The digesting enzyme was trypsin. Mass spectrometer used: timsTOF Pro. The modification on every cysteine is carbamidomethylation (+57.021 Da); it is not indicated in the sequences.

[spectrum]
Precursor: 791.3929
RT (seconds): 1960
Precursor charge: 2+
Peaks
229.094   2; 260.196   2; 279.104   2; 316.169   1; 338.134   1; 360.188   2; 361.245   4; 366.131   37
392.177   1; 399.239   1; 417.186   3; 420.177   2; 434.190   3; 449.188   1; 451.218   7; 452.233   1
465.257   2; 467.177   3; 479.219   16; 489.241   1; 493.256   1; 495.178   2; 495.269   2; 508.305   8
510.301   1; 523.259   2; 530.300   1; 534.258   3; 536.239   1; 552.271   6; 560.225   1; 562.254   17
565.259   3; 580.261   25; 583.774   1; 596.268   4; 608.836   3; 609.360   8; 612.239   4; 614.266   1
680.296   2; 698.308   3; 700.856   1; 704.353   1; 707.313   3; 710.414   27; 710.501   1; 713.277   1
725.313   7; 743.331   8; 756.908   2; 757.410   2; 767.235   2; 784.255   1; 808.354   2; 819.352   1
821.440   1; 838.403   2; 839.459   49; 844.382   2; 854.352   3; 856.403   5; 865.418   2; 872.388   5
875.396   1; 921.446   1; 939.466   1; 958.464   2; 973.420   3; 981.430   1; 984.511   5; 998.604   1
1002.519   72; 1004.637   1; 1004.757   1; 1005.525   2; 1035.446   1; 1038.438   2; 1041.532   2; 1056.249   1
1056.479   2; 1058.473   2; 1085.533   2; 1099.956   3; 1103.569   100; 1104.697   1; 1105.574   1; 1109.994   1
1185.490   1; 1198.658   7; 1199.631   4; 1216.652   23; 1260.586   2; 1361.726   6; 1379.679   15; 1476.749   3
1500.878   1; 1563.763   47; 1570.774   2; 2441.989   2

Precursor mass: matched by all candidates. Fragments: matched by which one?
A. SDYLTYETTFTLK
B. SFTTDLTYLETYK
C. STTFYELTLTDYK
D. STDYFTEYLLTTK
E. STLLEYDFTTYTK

Option A: SDYLTYETTFTLK.

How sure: 99%
Fragment annotation: y2 at 260.20, a3 at 338.13, y3 at 361.25, b3 at 366.13, a4 at 451.22, b4 at 479.22, y8-NH3²⁺ at 493.26, y4 at 508.31, a5 at 552.27, b5-H2O at 562.25, b5 at 580.26, y10²⁺ at 608.84, y5 at 609.36, y6 at 710.41, b6-H2O at 725.31, b6 at 743.33, y7-H2O at 821.44, y7 at 839.46, b7-H2O at 854.35, b8 at 973.42, y8-H2O at 984.51, y8 at 1002.52, y9-H2O at 1085.53, y9 at 1103.57, y10-H2O at 1198.66, y10-NH3 at 1199.63, y10 at 1216.65, y11-H2O at 1361.73, y12-H2O at 1476.75